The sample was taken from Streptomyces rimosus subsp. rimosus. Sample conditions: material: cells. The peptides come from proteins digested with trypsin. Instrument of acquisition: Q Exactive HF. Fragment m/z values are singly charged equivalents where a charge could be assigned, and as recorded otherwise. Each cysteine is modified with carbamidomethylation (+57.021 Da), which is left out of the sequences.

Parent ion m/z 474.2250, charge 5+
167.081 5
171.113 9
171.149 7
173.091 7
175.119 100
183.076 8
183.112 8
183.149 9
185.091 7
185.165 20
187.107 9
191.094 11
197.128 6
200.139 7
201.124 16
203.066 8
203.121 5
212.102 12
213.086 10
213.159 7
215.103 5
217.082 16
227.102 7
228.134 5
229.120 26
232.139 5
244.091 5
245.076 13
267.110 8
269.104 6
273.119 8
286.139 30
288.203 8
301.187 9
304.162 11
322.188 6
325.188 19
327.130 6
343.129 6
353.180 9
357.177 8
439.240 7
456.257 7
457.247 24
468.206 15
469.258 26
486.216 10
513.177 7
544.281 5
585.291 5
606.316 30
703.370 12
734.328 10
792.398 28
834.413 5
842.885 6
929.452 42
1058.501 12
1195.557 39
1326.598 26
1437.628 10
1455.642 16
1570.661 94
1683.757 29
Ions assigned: y1 +R at 175.119 | y2 +F at 322.188 | y3 +F at 469.258 | y4 +H at 606.316 | y5 +W at 792.398 | y6 +H at 929.452 | y7 +E at 1058.501 | y8 +H at 1195.557 | y9 +M at 1326.598 | y10 +E at 1455.642 | y11 +D at 1570.661 | y12 +L at 1683.757 | b5 at 486.216 | b6 +V at 585.291 | y10-H2O at 1437.628 | b2-H2O at 183.076 | b4-H2O at 353.180 | b5-H2O at 468.206 | a2 at 173.091 | internal-GL at 171.113 | internal-VL-CO at 185.165 | internal-DV-CO at 187.107 | internal-LD-CO at 201.124 | internal-VL at 213.159 | internal-DV at 215.103 | internal-DE-CO at 217.082 | internal-LD at 229.120 | internal-DE at 245.076 | internal-HE at 267.110 | internal-GLD at 286.139 | internal-AGLD at 357.177 | internal-DEMH at 513.177
Best hit: EAGLDVVLDEMHEHWHFFR
ID confidence: 99%
Mods: none
Elemental formula: C108H151N29O30S
Theoretical neutral mass: 2366.0902 Da
Precursor mass error: -0.7 ppm
Cleavages seen: 14 of 18
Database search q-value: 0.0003
Taxon: Streptomyces rimosus
Residues whose order the peaks leave open: E1-D5